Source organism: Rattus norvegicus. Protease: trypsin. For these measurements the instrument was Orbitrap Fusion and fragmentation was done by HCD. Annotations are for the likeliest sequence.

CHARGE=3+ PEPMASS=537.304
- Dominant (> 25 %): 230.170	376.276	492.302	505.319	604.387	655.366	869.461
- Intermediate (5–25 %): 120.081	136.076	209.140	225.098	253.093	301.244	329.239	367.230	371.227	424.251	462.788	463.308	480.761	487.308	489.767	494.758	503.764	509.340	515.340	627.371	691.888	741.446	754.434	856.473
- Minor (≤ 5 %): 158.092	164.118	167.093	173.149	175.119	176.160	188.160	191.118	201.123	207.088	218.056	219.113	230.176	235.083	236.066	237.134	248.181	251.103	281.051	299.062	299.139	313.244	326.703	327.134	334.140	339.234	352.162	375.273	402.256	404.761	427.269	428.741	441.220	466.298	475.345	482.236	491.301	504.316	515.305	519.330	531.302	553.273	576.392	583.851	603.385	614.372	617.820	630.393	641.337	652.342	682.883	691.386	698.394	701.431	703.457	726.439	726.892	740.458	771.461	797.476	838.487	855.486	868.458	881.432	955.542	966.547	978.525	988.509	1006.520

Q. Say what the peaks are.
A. [(136.076, "Imm-Y"), (209.140, "int. HV-CO"), (225.098, "int. DH-CO"), (230.170, "whole tag"), (237.134, "int. HV"), (253.093, "int. DH"), (299.139, "int. YY-CO"), (301.244, "a1"), (327.134, "int. YY"), (329.239, "b1"), (352.162, "int. VDH"), (371.227, "y4++"), (376.276, "y1"), (428.741, "y5++"), (487.308, "y2-H2O"), (492.302, "b2"), (494.758, "b6-H2O++"), (503.764, "b6++"), (505.319, "y2"), (531.302, "precursor-H2O+++"), (604.387, "y3"), (617.820, "b8++"), (627.371, "a3"), (641.337, "y8++"), (655.366, "b3"), (726.439, "a4"), (741.446, "y4"), (754.434, "b4"), (856.473, "y5"), (869.461, "b5"), (955.542, "y6"), (978.525, "a6"), (988.509, "b6-H2O"), (1006.520, "b6")]

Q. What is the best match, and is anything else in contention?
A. [TMT6plex]-VYYVDHVEK[TMT6plex] (secure)

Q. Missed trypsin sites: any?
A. The peptide contains none.

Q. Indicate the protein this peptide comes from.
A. E3 ubiquitin-protein ligase (Itch, A0A0G2K9T1), residues 303 to 311.

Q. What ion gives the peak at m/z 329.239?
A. m/z 329.239 is assigned as b1, that is, the first residue (V), charge 1+.